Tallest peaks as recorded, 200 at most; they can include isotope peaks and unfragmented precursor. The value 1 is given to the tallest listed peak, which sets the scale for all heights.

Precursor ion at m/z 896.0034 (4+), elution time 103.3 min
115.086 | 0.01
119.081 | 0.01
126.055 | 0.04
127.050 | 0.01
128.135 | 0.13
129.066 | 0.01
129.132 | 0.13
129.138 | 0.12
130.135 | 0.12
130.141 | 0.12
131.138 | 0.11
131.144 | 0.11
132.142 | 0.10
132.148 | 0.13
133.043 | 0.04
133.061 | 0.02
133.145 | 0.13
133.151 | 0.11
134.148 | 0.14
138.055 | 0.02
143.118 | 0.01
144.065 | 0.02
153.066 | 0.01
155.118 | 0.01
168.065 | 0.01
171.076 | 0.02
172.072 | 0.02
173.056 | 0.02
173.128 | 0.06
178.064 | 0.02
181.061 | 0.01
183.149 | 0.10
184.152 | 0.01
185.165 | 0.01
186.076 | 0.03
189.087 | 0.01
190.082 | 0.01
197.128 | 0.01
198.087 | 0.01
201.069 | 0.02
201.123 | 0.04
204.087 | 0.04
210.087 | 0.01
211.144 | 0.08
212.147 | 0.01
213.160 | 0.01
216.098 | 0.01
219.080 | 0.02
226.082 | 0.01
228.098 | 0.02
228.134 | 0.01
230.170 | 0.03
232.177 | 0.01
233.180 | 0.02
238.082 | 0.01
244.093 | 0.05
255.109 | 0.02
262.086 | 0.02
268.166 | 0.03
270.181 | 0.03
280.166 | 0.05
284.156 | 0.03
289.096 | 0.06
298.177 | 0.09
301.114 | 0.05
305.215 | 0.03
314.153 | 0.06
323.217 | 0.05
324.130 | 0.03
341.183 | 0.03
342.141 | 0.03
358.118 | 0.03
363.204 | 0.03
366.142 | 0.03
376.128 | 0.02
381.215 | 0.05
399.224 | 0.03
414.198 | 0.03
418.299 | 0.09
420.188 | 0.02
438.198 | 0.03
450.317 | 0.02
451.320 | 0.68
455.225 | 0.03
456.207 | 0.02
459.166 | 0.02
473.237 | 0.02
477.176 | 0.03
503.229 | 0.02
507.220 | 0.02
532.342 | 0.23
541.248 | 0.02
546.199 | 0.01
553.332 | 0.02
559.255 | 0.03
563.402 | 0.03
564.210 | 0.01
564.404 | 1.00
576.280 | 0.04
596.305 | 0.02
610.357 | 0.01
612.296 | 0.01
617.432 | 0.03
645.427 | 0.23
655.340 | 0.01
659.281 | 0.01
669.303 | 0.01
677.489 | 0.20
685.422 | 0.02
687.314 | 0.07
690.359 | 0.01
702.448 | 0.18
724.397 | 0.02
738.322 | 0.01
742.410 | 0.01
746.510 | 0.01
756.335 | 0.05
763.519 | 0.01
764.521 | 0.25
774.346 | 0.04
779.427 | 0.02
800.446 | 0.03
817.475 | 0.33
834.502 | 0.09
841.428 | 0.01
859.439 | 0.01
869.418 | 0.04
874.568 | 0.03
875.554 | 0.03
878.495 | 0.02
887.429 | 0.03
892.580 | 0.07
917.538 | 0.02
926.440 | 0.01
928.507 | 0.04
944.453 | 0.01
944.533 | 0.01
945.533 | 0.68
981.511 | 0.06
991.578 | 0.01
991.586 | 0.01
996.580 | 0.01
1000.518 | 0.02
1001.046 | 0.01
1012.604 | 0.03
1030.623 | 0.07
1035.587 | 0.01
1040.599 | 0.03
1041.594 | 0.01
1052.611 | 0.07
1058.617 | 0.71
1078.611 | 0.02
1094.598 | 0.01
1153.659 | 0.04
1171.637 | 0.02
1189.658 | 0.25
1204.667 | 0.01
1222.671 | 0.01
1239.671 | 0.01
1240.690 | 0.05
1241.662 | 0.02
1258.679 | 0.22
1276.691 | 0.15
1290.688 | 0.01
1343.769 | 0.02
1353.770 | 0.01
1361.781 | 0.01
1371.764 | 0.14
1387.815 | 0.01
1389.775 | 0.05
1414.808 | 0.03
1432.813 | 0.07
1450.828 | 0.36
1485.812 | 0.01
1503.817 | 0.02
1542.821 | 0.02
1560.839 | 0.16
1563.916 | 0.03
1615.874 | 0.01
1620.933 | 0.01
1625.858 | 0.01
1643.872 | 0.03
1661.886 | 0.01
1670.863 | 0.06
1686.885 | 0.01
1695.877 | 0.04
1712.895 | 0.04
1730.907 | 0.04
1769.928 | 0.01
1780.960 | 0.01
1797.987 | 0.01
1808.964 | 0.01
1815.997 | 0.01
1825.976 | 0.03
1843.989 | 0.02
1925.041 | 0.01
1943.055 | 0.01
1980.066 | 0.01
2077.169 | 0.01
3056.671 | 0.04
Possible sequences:
1. (+304.21)-LNIGDQIMSINGTSLVGLPLSTC(+57.02)QSIIK(+304.21) | 0.99
Chemical formula: C144[13C]14H272N36[15N]4O48S2 | Mass error: -0.6 ppm | Bond coverage: 25 of 27 | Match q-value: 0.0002 | Source protein: Amyloid-beta A4 precursor protein-binding family A member 1 (Apba1, O35430) | Location: 702-729 | Protein's organism: Rattus norvegicus | Neutral mass: 3579.984 Da
Marked peaks: [(128.135, "reporter"), (129.132, "reporter"), (129.138, "reporter"), (130.135, "reporter"), (130.141, "reporter"), (131.138, "reporter"), (131.144, "reporter"), (132.142, "reporter"), (132.148, "reporter"), (133.043, "immonium C(cam)"), (133.145, "reporter"), (133.151, "reporter"), (134.148, "reporter"), (171.076, "int(TS-H2O)"), (172.072, "int(NG)"), (173.056, "int(GD)"), (173.128, "int(SI-CO)"), (183.149, "int(LP-CO)"), (184.152, "int(LP-CO) isotope"), (185.165, "int(LV-CO)"), (189.087, "int(TS)"), (198.087, "int(QS-H2O)"), (201.069, "int(MS-H2O)"), (201.123, "int(SI)"), (211.144, "int(LP)"), (212.147, "int(LP) isotope"), (213.160, "int(LV)"), (216.098, "int(QS)"), (219.080, "int(MS)"), (228.134, "int(NI)"), (244.093, "int(DQ)"), (262.086, "int(TC(+57.02))"), (268.166, "int(GLP)"), (270.181, "int(LVG)"), (280.166, "int(PLS-H2O)"), (289.096, "int(C(+57.02)Q)"), (298.177, "int(PLS)"), (301.114, "int(GDQ)"), (305.215, "intact tag"), (358.118, "int(C(+57.02)QS-H2O)"), (376.128, "int(C(+57.02)QS)"), (399.224, "int(PLST)"), (414.198, "int(IGDQ)"), (418.299, "b1"), (451.320, "y1"), (477.176, "int(STC(+57.02)Q)"), (532.342, "b2"), (559.255, "int(PLSTC(+57.02))"), (564.404, "y2"), (617.432, "a3"), (645.427, "b3"), (677.489, "y3"), (685.422, "b4-NH3"), (687.314, "int(PLSTC(+57.02)Q)"), (702.448, "b4"), (746.510, "y4-H2O"), (764.521, "y4"), (800.446, "b5-NH3"), (817.475, "b5"), (874.568, "y5-H2O"), (875.554, "y5-NH3"), (892.580, "y5"), (917.538, "a6"), (928.507, "b6-NH3"), (945.533, "b6"), (1030.623, "a7"), (1035.587, "y6-NH3"), (1040.599, "b7-H2O"), (1041.594, "b7-H2O isotope"), (1052.611, "y6"), (1058.617, "b7"), (1153.659, "y7"), (1171.637, "b8-H2O"), (1189.658, "b8"), (1222.671, "y8-H2O"), (1240.690, "y8"), (1258.679, "b9-H2O"), (1276.691, "b9"), (1353.770, "y9"), (1361.781, "a10"), (1371.764, "b10-H2O"), (1389.775, "b10"), (1432.813, "y10-H2O"), (1450.828, "y10"), (1485.812, "b11-H2O"), (1503.817, "b11"), (1542.821, "b12-H2O"), (1560.839, "b12"), (1563.916, "y11"), (1620.933, "y12"), (1643.872, "b13-H2O"), (1661.886, "b13"), (1730.907, "b14-H2O"), (1843.989, "b15-H2O"), (1943.055, "b16-H2O")]

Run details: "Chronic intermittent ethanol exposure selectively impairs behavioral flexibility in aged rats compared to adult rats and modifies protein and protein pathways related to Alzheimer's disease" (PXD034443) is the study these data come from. Organism of origin: Rattus norvegicus. Experimental condition: material: hippocampus; time: aged (70 weeks old at start); tmt mix: ethanol gavage and water gavage rats; fraction: 20. Digestion enzyme: trypsin. Tandem mass spectra were obtained on Q Exactive HF.